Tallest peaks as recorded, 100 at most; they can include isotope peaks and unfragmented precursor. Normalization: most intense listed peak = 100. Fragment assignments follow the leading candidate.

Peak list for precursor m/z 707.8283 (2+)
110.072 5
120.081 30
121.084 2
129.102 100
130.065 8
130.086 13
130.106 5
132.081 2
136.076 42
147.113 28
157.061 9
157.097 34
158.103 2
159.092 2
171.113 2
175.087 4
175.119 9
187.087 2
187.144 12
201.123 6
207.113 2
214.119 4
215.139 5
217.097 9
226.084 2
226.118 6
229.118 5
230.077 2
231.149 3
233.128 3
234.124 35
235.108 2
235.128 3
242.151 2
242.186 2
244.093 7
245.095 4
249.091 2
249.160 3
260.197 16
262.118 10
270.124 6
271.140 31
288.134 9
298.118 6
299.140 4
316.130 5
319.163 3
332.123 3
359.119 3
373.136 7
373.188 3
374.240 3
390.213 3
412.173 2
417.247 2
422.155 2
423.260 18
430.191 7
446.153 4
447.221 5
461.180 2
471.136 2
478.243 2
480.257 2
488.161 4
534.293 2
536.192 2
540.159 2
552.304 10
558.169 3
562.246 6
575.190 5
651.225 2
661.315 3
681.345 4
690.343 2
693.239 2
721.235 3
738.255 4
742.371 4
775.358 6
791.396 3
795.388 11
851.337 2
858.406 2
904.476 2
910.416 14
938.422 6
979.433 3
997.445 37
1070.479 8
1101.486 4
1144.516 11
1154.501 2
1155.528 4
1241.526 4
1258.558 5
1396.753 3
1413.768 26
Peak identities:
  147.113 y1
  260.197 y2
  423.260 y3
  552.304 y4
  681.345 y5
  795.388 y6
  910.416 y7
  997.445 y8
  1144.516 y9
  1258.558 y10
  157.097 b2
  271.140 b3
  130.086 y1-NH3
  242.186 y2-H2O
  534.293 y4-H2O
  979.433 y8-H2O
  1241.526 y10-NH3
  129.102 a2
  207.113 int(FS-CO)
  214.119 int(VN)
  217.097 int(FS-H2O)
  226.084 int(NE-H2O)
  230.077 int(DN)
  234.124 int(NF-CO)
  235.108 int(FS)
  244.093 int(NE)
  262.118 int(NF)
  359.119 int(DNE)
  373.136 int(NEE)
  422.155 int(EEY)
  446.153 int(SDNE)
  488.161 int(DNEE)
  120.081 immonium F
  136.076 immonium Y
  121.084 immonium F iso1
  130.106 a2 iso1
  158.103 b2 iso1
  235.128 int(NF-CO) iso1
Best candidate: GVNFSDNEEYLK, probability 0.99
Modifications: none | Molecular formula: C62H91N15O23 | Precursor error: +0.6 ppm | Matched intensity: 66% | Bonds covered: 10 of 11 | Protein match: SFRICE_014171 (LOC118266471, A0A2H1VUB0) | Taxon: Spodoptera frugiperda | Neutral mass: 1413.642 Da | Stretches of unproven order: G1-V2

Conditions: The study's record names Spodoptera frugiperda and Trichoplusia ni. Digestion protease: trypsin. The peak lists were processed by MaxQuant, which moves fragments of known charge to their 1+ m/z.